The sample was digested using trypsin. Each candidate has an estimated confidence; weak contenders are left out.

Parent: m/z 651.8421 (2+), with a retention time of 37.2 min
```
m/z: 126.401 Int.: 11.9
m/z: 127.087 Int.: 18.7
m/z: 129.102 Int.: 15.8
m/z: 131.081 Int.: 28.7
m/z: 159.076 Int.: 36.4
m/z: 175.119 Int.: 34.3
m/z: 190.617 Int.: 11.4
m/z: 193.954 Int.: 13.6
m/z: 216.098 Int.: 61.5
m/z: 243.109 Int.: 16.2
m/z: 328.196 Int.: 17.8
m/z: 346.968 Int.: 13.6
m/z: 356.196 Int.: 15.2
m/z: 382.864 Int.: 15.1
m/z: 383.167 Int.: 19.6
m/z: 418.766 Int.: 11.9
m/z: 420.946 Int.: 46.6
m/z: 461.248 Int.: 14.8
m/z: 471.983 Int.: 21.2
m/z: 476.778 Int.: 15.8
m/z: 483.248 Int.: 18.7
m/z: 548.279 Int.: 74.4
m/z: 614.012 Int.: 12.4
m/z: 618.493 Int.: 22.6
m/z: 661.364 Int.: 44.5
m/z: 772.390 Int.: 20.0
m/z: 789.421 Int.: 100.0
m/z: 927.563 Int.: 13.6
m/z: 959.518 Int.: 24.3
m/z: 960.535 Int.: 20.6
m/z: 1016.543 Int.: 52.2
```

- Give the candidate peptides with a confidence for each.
  SAGAGGIQLSASQR [very strong]

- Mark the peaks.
  a_2 = 131.08, b_2 = 159.08, y_1 = 175.12, b_3 = 216.10, internal GAGG = 243.11, internal GGIQ = 356.20, b_6-H2O = 383.17, y_4 = 461.25, y_5 = 548.28, y_6 = 661.36, y_7-NH3 = 772.39, y_7 = 789.42, y_10 = 1016.54

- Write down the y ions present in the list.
  y1, y4, y5, y6, y7 and y10.

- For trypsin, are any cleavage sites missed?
  There are none.